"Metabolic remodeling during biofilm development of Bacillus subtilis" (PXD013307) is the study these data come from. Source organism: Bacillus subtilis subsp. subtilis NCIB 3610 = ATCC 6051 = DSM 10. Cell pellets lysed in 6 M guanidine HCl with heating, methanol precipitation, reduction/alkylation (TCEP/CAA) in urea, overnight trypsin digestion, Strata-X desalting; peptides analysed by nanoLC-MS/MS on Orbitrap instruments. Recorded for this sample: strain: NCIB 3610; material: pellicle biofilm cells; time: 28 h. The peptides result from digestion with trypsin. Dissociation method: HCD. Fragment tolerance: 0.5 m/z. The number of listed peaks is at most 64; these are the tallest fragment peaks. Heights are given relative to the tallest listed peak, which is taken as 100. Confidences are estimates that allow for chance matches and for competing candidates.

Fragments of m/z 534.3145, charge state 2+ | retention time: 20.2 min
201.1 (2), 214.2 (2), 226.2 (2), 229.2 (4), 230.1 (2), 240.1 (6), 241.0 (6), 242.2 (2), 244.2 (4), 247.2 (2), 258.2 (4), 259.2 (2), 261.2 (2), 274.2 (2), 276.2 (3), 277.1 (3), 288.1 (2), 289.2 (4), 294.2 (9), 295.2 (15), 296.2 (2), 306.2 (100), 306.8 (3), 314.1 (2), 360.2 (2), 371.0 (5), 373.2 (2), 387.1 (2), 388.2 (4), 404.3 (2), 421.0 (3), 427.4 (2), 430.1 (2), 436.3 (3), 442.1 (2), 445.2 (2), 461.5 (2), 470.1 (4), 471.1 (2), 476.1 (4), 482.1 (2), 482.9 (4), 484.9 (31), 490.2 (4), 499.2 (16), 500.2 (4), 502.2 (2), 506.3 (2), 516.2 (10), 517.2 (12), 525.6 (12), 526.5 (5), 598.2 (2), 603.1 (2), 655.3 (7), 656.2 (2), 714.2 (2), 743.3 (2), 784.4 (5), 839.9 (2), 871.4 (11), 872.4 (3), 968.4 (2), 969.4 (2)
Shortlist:
  VPSEGVPVRK 99%
Modifications: none
Formula: C47H82N14O14
Protein's organism: Bacillus subtilis
Measured neutral mass: 1066.614 Da
Order not fixed by the main ion series: P7-K10
Matched peaks:
y8 2+ 436.3
a5 442.1
b5 470.1
y9 2+ 484.9
y4 499.2
y4 isotope 500.2
y6 655.3
y6 isotope 656.2
y7 784.4
y8 871.4
y8 isotope 872.4
y9 968.4